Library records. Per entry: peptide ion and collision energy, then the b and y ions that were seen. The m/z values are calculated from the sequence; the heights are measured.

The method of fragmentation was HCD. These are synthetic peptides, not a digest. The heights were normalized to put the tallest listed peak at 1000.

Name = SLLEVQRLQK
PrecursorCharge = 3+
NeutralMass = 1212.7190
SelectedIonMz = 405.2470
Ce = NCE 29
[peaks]
(900.526 345) [y7+] (771.484 725) [y6+] (672.415 439) [y5+] (563.851 52) [y9++] (544.357 147) [y4+] (507.309 1000) [y8++] (450.767 451) [y7++] (388.255 39) [y3+]
(386.245 396) [y6++] (336.711 43) [y5++] (275.171 49) [y2+] (201.123 438) [b2+] (147.113 219) [y1+]
//

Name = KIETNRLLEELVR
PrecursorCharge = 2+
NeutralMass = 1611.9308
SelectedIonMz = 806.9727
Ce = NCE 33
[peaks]
(1438.826 52) [b12+] (1339.758 46) [b11+] (1226.674 183) [b10+] (1097.631 158) [b9+] (968.589 32) [b8+] (871.525 153) [y7+] (758.441 98) [y6+] (742.925 30) [y12++]
(742.421 76) [b6+] (719.917 78) [b12++] (686.383 76) [y11++] (670.383 154) [b11++] (645.357 46) [y5+] (621.862 301) [y10++] (613.841 198) [b10++] (571.338 36) [y9++]
(549.319 44) [b9++] (516.314 266) [y4+] (387.271 273) [y3+] (371.229 44) [b3+] (274.187 84) [y2+] (242.186 59) [b2+] (175.119 1000) [y1+]
//

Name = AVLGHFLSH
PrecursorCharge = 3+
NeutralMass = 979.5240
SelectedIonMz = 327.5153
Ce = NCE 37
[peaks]
(697.342 14) [y6+] (640.320 8) [y5+] (503.261 162) [y4+] (356.193 111) [y3+] (349.174 65) [y6++] (320.664 148) [y5++] (243.109 540) [y2+] (171.113 73) [b2+]
(156.077 1000) [y1+]
//

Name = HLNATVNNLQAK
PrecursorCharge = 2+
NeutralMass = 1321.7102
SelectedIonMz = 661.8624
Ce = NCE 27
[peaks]
(1185.659 199) [y11+] (1176.612 46) [b11+] (1105.575 88) [b10+] (1072.575 925) [y10+] (977.516 99) [b9+] (958.532 188) [y9+] (887.495 148) [y8+] (864.432 121) [b8+]
(786.447 92) [y7+] (750.389 41) [b7+] (687.378 108) [y6+] (636.346 77) [b6+] (593.333 31) [y11++] (588.810 38) [b11++] (573.336 45) [y5+] (553.291 14) [b10++]
(537.278 54) [b5+] (536.791 8) [y10++] (489.262 76) [b9++] (459.293 35) [y4+] (436.230 107) [b4+] (432.720 94) [b8++] (375.698 10) [b7++] (365.193 104) [b3+]
(346.208 97) [y3+] (251.150 1000) [b2+] (218.150 156) [y2+] (147.113 87) [y1+]
//

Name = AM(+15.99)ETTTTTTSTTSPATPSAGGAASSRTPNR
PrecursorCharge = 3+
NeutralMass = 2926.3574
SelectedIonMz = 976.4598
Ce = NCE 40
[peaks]
(1328.667 176) [y14+] (1290.628 132) [y27++] (1240.105 243) [y26++] (1189.581 297) [y25++] (1139.057 363) [y24++] (1088.533 430) [y23++] (1038.009 479) [y22++] (987.485 599) [y21++]
(943.969 300) [y20++] (893.446 305) [y19++] (842.922 431) [y18++] (799.406 942) [y17++] (715.361 186) [y15++] (664.837 808) [y14++] (487.262 160) [y4+] (449.170 122) [b4+]
(386.215 278) [y3+] (348.122 533) [b3+] (219.080 777) [b2+] (175.119 1000) [y1+]
//

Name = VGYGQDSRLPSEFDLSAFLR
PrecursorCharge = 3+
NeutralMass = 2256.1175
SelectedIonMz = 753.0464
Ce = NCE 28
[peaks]
(1281.647 64) [y11+] (1079.532 511) [y19++] (1051.021 216) [y18++] (976.485 160) [b9+] (969.489 1000) [y17++] (968.520 149) [y8+] (940.979 203) [y16++] (876.949 363) [y15++]
(821.452 296) [y7+] (819.436 327) [y14++] (776.357 160) [b14++] (775.920 55) [y13++] (718.844 44) [b13++] (645.310 132) [b12++] (641.327 171) [y11++] (593.341 413) [y5+]
(506.309 132) [y4+] (505.241 39) [b5+] (488.746 44) [b9++] (435.271 81) [y3+] (377.182 49) [b4+] (320.160 79) [b3+] (288.203 39) [y2+] (175.119 99) [y1+]
(157.097 123) [b2+]
//

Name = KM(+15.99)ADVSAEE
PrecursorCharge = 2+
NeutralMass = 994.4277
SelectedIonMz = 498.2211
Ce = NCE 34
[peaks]
(848.382 99) [b8+] (719.339 312) [b7+] (648.302 157) [b6+] (561.270 130) [b5+] (462.202 82) [b4+] (435.172 10) [y4+] (360.173 7) [b7++] (348.140 20) [y3+]
(347.175 36) [b3+] (324.655 19) [b6++] (277.103 95) [y2+] (276.138 31) [b2+] (231.604 3) [b4++] (148.060 1000) [y1+]
//

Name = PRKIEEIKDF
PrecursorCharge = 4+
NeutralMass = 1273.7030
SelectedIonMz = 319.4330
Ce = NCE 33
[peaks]
(753.425 256) [b6+] (624.383 234) [b5+] (495.340 236) [b4+] (409.208 643) [y3+] (382.256 650) [b3+] (377.216 271) [b6++] (370.549 107) [b9+++] (312.695 146) [b5++]
(254.161 1000) [b2+] (191.632 105) [b3++] (166.086 262) [y1+]
//

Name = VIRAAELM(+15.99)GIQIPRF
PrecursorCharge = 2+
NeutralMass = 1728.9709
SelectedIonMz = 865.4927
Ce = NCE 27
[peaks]
(1361.725 219) [y12+] (1311.745 560) [b12+] (1090.608 525) [y9+] (1070.603 231) [b10+] (830.488 281) [y7+] (782.953 756) [b14++] (660.383 186) [y5+] (640.378 681) [b6+]
(419.240 1000) [y3+] (369.261 618) [b3+] (166.086 130) [y1+]
//

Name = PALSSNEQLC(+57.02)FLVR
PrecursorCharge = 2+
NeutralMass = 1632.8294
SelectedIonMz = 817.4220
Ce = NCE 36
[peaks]
(1536.784 80) [y13+] (1465.747 176) [y12+] (1352.663 490) [y11+] (1265.631 312) [y10+] (1178.599 217) [y9+] (1064.556 223) [y8+] (940.473 7) [b9+] (935.513 337) [y7+]
(827.389 12) [b8+] (807.455 264) [y6+] (699.331 24) [b7+] (694.370 272) [y5+] (570.288 12) [b6+] (534.340 118) [y4+] (456.245 9) [b5+] (387.271 99) [y3+]
(369.213 82) [b4+] (282.181 207) [b3+] (274.187 85) [y2+] (175.119 278) [y1+] (169.097 1000) [b2+]
//

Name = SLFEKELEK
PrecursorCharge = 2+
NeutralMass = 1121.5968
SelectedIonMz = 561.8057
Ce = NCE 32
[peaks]
(922.488 1000) [y7+] (775.420 562) [y6+] (734.372 93) [b6+] (646.377 277) [y5+] (518.282 498) [y4+] (461.748 696) [y7++] (201.123 706) [b2+] (147.113 929) [y1+]
//